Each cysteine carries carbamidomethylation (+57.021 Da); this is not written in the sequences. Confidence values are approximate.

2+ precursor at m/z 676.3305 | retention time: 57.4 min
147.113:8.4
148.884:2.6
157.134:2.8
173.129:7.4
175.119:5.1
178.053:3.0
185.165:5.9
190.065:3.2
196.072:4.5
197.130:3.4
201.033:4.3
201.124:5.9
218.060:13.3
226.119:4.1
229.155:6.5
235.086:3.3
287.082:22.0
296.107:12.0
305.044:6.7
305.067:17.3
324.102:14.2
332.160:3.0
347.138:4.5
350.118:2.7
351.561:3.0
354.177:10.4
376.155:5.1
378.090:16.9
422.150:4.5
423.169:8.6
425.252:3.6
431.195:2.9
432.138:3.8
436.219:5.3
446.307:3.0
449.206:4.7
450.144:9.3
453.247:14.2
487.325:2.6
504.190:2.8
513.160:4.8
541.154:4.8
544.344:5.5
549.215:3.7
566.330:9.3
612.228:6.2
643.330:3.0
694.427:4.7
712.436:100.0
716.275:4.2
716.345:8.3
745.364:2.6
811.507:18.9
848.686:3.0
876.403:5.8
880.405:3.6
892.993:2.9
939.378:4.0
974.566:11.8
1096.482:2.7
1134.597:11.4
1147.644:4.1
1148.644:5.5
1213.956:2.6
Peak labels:
ion	m/z
y1	147.113
a2	190.065
b2	218.060
int(PAG)	226.119
int(PAGQ)	354.177
b3	378.090
int(CYV)	423.169
int(PAGQV)	453.247
y4	487.325
a4	513.160
b4	541.154
y5	544.344
int(PAGQVL)	566.330
y7	712.436
y8	811.507
y9	974.566
y10	1134.597
Top hit: GCCYVPAGQVLK
Conf.: 0.99
Also possible: -
Mods: only the fixed ones; Mass error: +3.0 ppm; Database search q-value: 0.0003; Measured neutral mass: 1350.646 Da

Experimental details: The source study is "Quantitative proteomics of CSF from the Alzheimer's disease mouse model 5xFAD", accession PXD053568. Biological source: Mus musculus. Conditions of this sample: material: cerebrospinal fluid. Peptides were produced with trypsin as the protease. Fragmentation by HCD; spectra measured on Q Exactive HF.